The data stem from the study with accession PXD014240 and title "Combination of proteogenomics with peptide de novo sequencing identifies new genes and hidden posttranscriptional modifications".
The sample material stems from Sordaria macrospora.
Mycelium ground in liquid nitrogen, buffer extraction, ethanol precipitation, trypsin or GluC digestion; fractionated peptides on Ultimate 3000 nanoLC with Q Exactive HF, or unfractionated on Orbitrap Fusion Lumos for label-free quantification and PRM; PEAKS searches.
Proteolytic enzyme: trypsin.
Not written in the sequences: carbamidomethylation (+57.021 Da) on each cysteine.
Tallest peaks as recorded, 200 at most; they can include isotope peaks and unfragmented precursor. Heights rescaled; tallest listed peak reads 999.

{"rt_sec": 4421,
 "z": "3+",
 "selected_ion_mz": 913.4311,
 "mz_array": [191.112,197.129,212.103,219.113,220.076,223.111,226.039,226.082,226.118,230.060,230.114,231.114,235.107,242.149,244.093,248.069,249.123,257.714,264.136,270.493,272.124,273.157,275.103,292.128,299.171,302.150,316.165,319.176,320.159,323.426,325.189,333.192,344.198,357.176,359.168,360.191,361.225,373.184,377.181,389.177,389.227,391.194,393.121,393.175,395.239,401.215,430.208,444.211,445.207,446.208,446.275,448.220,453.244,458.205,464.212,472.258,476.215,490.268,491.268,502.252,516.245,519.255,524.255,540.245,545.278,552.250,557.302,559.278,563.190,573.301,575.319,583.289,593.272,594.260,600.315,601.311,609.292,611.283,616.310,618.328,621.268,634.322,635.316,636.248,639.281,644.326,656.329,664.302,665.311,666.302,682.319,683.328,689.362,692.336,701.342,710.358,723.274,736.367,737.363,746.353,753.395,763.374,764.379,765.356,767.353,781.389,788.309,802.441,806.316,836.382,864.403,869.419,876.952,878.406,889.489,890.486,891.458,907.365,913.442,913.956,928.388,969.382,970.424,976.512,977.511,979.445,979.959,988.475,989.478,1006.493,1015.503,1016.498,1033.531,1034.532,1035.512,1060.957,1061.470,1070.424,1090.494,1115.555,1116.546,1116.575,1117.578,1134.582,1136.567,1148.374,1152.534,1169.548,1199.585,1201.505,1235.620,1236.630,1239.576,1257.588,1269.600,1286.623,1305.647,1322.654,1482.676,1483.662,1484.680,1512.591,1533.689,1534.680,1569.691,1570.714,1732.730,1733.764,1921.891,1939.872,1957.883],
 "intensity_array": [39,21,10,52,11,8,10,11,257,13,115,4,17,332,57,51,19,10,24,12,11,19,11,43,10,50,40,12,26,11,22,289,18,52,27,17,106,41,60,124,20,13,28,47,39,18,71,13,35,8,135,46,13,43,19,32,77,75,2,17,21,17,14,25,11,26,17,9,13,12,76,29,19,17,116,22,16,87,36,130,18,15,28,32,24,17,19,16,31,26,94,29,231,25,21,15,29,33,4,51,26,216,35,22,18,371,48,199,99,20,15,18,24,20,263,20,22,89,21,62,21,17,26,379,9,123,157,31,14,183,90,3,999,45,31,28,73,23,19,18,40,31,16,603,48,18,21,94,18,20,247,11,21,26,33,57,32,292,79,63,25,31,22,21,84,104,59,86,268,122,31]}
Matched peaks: 333.192 -> y2 +WK, 446.275 -> y3 +L, 575.319 -> y4 +E, 689.362 -> y5 +N, 802.441 -> y6 +L, 889.489 -> y7 +S, 976.512 -> y8 +S, 1033.531 -> y9 +G, 1134.582 -> y10 +T, 1235.620 -> y11 +T, 1322.654 -> y12 +S, 1482.676 -> y13 +C, 1569.691 -> y14 +S, 1957.883 -> y17 +PQY, 979.445 -> y17 2+, 242.149 -> b3 +AVA, 490.268 -> b5 +FT, 618.328 -> b6 +Q, 781.389 -> b7 +Y, 1006.493 -> b9 +PQ, 1169.548 -> b10 +Y, 316.165 -> y2-NH3, 557.302 -> y4-H2O, 1015.503 -> y9-H2O, 1116.575 -> y10-H2O, 559.278 -> y10-NH3 2+, 1305.647 -> y12-NH3, 1939.872 -> y17-H2O, 472.258 -> b5-H2O, 600.315 -> b6-H2O, 763.374 -> b7-H2O, 988.475 -> b9-H2O, 1152.534 -> b10-NH3, 1239.576 -> b11-NH3, 753.395 -> a7, 212.103 -> internal TQ-H2O, 219.113 -> internal AF, 220.076 -> internal SC-CO, 226.082 -> internal NE-H2O, 226.118 -> internal PQ, 230.060 -> internal SC-H2O, 230.114 -> internal TQ, 231.114 -> internal FT-H2O, 244.093 -> internal NE, 248.069 -> internal SC, 249.123 -> internal FT, 264.136 -> internal QY-CO, 292.128 -> internal QY, 302.150 -> internal AFT-H2O, 320.159 -> internal AFT, 357.176 -> internal LNE, 359.168 -> internal FTQ-H2O, 377.181 -> internal FTQ, 393.175 -> internal TQY, 444.211 -> internal SLNE, 448.220 -> internal AFTQ, 476.215 -> internal PQYS, 540.245 -> internal FTQY, 636.248 -> internal PQYSC, 723.274 -> internal PQYSCS, 491.268 -> b5 iso1, 764.379 -> b7-H2O iso1, 890.486 -> y7 iso1, 977.511 -> y8 iso1, 989.478 -> b9-H2O iso1, 1016.498 -> y9-H2O iso1, 1034.532 -> y9 iso1, 1117.578 -> y10-H2O iso1, 1236.630 -> y11 iso1
Call: AVAFTQYPQYSCSTTGSSLNELWK
Chance of being right: 0.99
Precursor error: +0.8 ppm | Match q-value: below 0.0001 | Stretches of unproven order: A1-A3, F4-T5, P8-Q9, W23-K24